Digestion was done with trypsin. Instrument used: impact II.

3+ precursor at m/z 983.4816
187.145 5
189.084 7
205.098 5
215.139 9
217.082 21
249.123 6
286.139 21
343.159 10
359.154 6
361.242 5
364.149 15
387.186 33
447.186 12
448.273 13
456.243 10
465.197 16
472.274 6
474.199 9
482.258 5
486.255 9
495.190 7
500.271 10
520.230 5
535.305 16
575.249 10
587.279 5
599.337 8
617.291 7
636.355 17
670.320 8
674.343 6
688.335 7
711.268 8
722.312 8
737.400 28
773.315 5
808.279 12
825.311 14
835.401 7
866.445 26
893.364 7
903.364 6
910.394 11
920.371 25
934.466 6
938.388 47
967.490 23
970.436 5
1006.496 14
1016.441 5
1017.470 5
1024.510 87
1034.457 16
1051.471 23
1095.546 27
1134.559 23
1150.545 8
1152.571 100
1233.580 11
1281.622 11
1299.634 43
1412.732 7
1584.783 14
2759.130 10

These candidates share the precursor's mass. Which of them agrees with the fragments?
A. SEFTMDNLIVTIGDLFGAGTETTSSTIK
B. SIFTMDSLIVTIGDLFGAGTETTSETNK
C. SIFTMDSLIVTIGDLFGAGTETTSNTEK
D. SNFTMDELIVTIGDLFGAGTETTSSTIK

A: SEFTMDNLIVTIGDLFGAGTETTSSTIK. Matched b and y ions per candidate: 21 for A, 0 for B, 0 for C and 17 for D.

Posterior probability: 99%
Peak identities:
- y3, 361.24
- y4, 448.27
- y5, 535.31
- y6, 636.36
- y7, 737.40
- y8, 866.45
- y9, 967.49
- y10, 1024.51
- y11, 1095.55
- y12, 1152.57
- y13, 1299.63
- y14, 1412.73
- y16, 1584.78
- b2, 217.08
- b3, 364.15
- b4, 465.20
- b6, 711.27
- b7, 825.31
- b8, 938.39
- b9, 1051.47
- b10, 1150.55
- y10-H2O, 1006.50
- y12-H2O, 1134.56
- y13-H2O, 1281.62
- b4-H2O, 447.19
- b7-NH3, 808.28
- b8-H2O, 920.37
- b9-NH3, 1034.46
- b11-H2O, 1233.58
- a2, 189.08
- a8, 910.39
- internal TI-CO, 187.15
- internal FG, 205.10
- internal TI, 215.14
- internal FT, 249.12
- internal IGD, 286.14
- internal DNL, 343.16
- internal AGTE, 359.15
- internal TIGD, 387.19
- internal DNLI, 456.24
- internal MDNL, 474.20
- internal FTMD, 495.19